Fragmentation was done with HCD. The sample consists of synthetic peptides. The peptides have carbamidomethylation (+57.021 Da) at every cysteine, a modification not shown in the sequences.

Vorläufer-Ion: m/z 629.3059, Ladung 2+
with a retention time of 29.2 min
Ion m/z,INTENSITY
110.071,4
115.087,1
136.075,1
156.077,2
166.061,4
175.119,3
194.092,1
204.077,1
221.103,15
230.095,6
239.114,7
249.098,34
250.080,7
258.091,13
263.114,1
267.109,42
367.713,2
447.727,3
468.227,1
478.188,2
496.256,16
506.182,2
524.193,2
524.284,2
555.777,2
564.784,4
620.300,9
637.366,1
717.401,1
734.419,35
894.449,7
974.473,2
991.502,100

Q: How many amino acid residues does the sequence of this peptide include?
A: 10 residues long.

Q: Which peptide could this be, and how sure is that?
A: EHPCPLSYVR
Estimated confidence: secure, 99%

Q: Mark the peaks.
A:
175.12 → y1
524.28 → y4
637.37 → y5
734.42 → y6
367.71 → y6++
894.45 → y7
447.73 → y7++
991.50 → y8
496.26 → y8++
564.78 → y9++
267.11 → b2
524.19 → b4
974.47 → y8-NH3
555.78 → y9-H2O++
249.10 → b2-H2O
506.18 → b4-H2O
239.11 → a2
620.30 → p-H2O++
230.10 → internal-PC-CO
258.09 → internal-PC
468.23 → internal-PCPL
110.07 → imm. H
136.08 → imm. Y

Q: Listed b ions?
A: b2 and b4.

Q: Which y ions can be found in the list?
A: y1, y4, y5, y6, y7, y8 and y9.

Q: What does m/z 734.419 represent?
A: The ion at m/z 734.419 is y6, corresponding to the last 6 residues (PLSYVR), charge 1+.

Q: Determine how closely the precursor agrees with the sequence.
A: Calc. m/z 629.3059, error 0.0 ppm.